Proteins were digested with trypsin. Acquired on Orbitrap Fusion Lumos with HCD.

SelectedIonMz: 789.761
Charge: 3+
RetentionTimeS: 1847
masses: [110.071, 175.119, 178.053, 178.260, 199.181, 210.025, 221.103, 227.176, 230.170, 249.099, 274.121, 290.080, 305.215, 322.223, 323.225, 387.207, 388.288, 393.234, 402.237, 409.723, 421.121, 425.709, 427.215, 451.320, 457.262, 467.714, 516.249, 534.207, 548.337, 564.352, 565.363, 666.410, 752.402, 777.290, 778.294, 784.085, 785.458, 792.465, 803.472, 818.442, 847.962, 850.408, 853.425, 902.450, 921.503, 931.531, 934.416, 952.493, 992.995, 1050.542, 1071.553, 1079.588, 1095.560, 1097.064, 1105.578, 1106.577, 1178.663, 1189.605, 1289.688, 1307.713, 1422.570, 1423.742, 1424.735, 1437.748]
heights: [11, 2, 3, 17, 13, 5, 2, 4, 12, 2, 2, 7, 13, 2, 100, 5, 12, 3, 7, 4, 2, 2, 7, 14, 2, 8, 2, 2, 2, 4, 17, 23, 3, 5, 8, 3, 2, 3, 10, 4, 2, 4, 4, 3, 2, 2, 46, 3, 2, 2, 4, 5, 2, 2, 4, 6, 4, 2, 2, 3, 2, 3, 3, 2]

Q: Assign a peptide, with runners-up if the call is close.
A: LIC(cam)EMK(tmtpro)VEEQHTNK(tmtpro), probability 99%

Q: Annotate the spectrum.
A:
mz,ion
110.071,immonium H
199.181,a2
227.176,b2
305.215,tag ion
387.207,b3
393.234,y4-H2O++
402.237,y4++
421.121,int(C(cam)EM)
451.320,y1
457.262,y5-H2O++
516.249,b4
534.207,int(IC(cam)EM)
548.337,y2-NH3
565.363,y2
666.410,y3
784.085,precursor-NH3+++
785.458,y4-H2O
792.465,int(EMK(tmtpro)V)
803.472,y4
853.425,int(C(cam)EMK(tmtpro))
931.531,y5
1079.588,b6
1178.663,b7
1189.605,y7
1289.688,b8-H2O
1307.713,b8

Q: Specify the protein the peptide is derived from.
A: Acyl-coenzyme A thioesterase 13 (Acot13, Q9CQR4), residues 38 to 51.

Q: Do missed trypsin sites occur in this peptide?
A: 1 missed: after K6.

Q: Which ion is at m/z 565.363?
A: Peak m/z 565.363 -> y2: the last 2 residues (NK), charge 1+.

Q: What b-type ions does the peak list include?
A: b2, b3, b4, b6, b7 and b8.